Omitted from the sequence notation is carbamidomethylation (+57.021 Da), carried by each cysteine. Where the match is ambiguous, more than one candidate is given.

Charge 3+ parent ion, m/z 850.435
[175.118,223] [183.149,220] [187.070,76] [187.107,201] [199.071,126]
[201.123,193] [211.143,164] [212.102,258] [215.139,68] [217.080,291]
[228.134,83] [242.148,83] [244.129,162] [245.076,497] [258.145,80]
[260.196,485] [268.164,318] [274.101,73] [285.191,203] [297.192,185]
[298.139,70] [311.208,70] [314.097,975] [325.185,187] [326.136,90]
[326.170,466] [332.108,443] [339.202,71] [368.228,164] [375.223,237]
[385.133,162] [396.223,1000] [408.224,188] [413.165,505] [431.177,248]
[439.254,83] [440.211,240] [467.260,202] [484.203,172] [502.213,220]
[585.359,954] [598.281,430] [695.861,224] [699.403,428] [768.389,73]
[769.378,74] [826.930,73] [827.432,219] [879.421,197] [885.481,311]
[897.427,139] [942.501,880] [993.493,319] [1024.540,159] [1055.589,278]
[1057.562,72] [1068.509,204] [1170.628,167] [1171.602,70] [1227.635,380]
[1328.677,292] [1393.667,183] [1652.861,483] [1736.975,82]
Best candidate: DESVAPGLQPGGLTGDLGWNPLDIK
Probability: 99%
Lower-ranked matches: none
Modified residues: none
Formula: C113H177N29O38
Intensity explained: 75%
Source protein: Uncharacterized protein (PTTT1_LOCUS32895, A0A8J9X8U2)
Protein positions: 176-200
What each peak is: int PL-CO (183.149), int SV (187.107), int PL (211.143), int NP (212.102), int LT (215.139), a2 (217.080), int GGL (228.134), int LQ (242.148), b2 (245.076), int SVA (258.145), y2 (260.196), int VAP (268.164), int TGD (274.101), b3-H2O (314.097), int NPL (325.185), int PLD (326.170), b3 (332.108), int LQP (339.202), y3 (375.223), int PGLQ (396.223), b4-H2O (413.165), b4 (431.177), int PLDI (439.254), int NPLD (440.211), b5-H2O (484.203), b5 (502.213), y5 (585.359), y6 (699.403), b8 (769.378), y16²⁺ (826.930), b9-H2O (879.421), y7 (885.481), b9 (897.427), y8 (942.501), y20²⁺ (1024.540), y9 (1055.589), y11 (1227.635), y12 (1328.677), y16 (1652.861)

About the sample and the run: The sample was obtained from Phaeodactylum tricornutum. Conditions of this sample: material: cells. Proteolytic enzyme: trypsin. The instrument used was Q Exactive Plus.